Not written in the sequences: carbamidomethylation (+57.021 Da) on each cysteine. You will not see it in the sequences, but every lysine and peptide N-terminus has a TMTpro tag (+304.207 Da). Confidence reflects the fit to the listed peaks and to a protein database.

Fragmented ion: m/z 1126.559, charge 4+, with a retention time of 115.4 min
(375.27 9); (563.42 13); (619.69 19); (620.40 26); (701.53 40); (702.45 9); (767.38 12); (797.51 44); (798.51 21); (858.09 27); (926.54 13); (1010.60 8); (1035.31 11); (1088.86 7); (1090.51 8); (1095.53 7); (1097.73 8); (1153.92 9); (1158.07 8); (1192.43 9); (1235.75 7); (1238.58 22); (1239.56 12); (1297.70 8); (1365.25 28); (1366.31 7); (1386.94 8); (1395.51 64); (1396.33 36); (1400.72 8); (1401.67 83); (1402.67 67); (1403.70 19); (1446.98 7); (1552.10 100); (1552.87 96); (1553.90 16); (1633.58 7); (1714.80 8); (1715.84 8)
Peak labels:
375.27 → y3
797.51 → y7
926.54 → y8
1297.70 → y12
1395.51 → y26++
1552.10 → y29++
1633.58 → y30++
620.40 → b3
767.38 → b4
1010.60 → b6
563.42 → b7++
1238.58 → b8
1401.67 → b9
701.53 → b9++
1714.80 → b12
858.09 → b12++
1095.53 → y10-NH3
798.51 → y7 isotope
1239.56 → b8 isotope
1402.67 → b9 isotope
1715.84 → b12 isotope
Leading candidate: SDLFQDDLYPDTPGPEPALEADEWLSGQDAEPVLISLR (probable)
PTMs: only the fixed ones
Molecular formula: C195[13C]7H305N45[15N]2O69
Monoisotopic mass: 4502.1978 Da
Intensity explained: 65%
Backbone bonds with an ion: 11 of 37
Protein match: Coronin-6 (CORO6, Q6QEF8)
Position in protein: 355-392
Organism: Homo sapiens
Observed mass: 4502.207 Da
Residues the ladder does not order: S1-L3, Q5-D6, P10-T12, P13-S26, G27-A30, P32-I35, S36-R38

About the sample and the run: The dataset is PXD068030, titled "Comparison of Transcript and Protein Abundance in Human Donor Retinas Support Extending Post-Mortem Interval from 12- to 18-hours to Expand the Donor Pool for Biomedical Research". The material is from Homo sapiens. The sample: material: retina (macular punch inferior to fovea); mixed in multiplex: post-mortem interval 12 h and 18 h, 7 donors; fraction: high pH fraction 21% acetonitrile. Proteins were digested with trypsin. Instrument: Orbitrap Eclipse; fragmentation: CID. Fragment masses are of low resolution, good to about 0.5 m/z.